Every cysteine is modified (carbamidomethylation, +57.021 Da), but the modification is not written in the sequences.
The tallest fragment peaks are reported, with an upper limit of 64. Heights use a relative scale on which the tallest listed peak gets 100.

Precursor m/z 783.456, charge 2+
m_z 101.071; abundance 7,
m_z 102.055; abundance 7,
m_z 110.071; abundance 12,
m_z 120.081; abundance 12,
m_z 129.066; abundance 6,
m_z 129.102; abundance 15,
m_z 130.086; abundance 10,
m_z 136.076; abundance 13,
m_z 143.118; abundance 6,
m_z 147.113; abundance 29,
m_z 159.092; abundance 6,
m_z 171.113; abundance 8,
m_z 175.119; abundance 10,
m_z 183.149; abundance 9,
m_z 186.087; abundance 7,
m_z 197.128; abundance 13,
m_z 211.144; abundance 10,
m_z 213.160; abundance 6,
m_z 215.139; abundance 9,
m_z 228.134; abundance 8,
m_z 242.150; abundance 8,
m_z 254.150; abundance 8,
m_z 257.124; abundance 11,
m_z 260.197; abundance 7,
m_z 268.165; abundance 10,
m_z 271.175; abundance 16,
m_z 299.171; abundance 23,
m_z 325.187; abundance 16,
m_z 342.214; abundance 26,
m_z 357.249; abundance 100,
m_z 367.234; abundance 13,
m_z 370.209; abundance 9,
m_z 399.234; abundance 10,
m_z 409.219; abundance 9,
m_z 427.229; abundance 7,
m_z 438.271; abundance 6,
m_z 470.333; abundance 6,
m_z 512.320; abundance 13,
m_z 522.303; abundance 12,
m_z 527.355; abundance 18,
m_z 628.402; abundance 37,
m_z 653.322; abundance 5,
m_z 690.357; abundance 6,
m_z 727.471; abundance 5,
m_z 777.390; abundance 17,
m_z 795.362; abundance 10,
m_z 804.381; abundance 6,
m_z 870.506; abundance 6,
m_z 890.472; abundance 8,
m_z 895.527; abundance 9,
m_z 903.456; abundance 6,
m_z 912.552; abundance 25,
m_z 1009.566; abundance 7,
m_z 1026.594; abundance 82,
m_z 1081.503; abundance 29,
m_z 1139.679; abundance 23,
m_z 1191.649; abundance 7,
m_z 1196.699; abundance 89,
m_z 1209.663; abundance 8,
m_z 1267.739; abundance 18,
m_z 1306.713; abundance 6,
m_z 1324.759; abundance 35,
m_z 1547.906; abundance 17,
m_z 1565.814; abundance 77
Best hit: AGLGAGLNQGVTGLPLK
Confidence: near certain, 99%
PTMs: none
Cleavages seen: 14 of 16
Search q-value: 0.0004
Measured neutral mass: 1564.897 Da
Residues whose order the peaks leave open: A1-G2, Q9-G10
Marked peaks:
357.249,y3
1196.699,y12
1026.594,y10
628.402,y6
1324.759,y14
147.113,y1
342.214,a5
912.552,y9
1139.679,y11
299.171,b4
1267.739,y13
527.355,y5
271.175,a4
129.102,y1-H2O
522.303,b7-H2O
399.234,a6
130.086,y1-NH3
211.144,int LP
268.165,int GLP
409.219,b6-H2O
183.149,int LP-CO
370.209,b5
895.527,y9-NH3
171.113,int GL
228.134,int LN
242.150,b3
1209.663,b14
427.229,b6
1191.649,b14-H2O
1009.566,y10-NH3
186.087,int QG
260.197,y2
101.071,a2
143.118,int GL-CO
1306.713,b15
470.333,y4
129.066,b2
727.471,y7

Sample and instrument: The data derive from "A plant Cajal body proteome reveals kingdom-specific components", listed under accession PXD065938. Source organism: Nicotiana benthamiana. Formaldehyde-fixed leaves; FANS then FAPS of CoilinA-GFP particles, ultracentrifugation; or TurboID biotin labelling with streptavidin enrichment. SDS-PAGE in-gel digestion, C18 StageTips; nanoLC-MS/MS on Exploris 480 (top20 HCD) or Q Exactive HF (top7). Sample conditions: material: leaf nuclear fractions and isolated Cajal bodies; extract: fluorescence-activated sorted nuclei and particles, crosslink reversed; method: label-free, Orbitrap Exploris 480, top20 HCD; pooled peak list. Digestion enzyme: trypsin. Fragments with a clear isotope pattern were recalculated as singly charged ions.